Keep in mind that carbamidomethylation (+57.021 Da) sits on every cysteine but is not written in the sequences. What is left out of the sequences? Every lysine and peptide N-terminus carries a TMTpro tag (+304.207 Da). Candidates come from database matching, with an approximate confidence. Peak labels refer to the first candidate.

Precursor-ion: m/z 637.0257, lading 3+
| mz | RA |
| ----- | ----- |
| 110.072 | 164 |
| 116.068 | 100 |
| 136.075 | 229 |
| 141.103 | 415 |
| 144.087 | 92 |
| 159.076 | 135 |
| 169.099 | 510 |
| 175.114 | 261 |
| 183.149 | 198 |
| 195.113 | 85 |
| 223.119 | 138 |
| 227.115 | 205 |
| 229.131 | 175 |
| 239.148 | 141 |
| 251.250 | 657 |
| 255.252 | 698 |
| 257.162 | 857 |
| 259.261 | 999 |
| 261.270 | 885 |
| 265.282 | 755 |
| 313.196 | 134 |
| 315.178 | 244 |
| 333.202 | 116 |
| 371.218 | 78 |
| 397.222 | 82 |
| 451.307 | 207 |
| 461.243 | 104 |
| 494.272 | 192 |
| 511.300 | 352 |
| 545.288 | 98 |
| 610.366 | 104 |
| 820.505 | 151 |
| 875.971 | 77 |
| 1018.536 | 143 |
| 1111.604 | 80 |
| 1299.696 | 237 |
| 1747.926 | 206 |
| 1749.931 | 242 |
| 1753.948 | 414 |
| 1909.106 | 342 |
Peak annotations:
mz,ion
229.131,y2-NH3
397.222,y4-NH3
461.243,b5²⁺
494.272,y5-NH3
511.300,y5
545.288,b7²⁺
610.366,y6
820.505,y8
1018.536,b6
1299.696,b9
Suggested sequence: MREEAPAPLVPPAAR (confidence 0.90)
Elemental formula: C78[13C]7H142N22[15N]2O23S
Calculated monoisotopic mass: 1908.0576 Da
Matched intensity: 14%
Bonds covered: 5 of 14
Neutral mass: 1908.055 Da

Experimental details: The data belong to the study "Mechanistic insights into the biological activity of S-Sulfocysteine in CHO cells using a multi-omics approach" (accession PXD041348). Sampled organism(s): Cricetulus griseus. Conditions of this sample: run type: fraction series; strain: CHO-K1 GS; material: cells; extract: tryptic peptides, high pH reversed-phase fraction; fraction: fraction 2. Enzyme: trypsin. The instrument used was timsTOF Pro.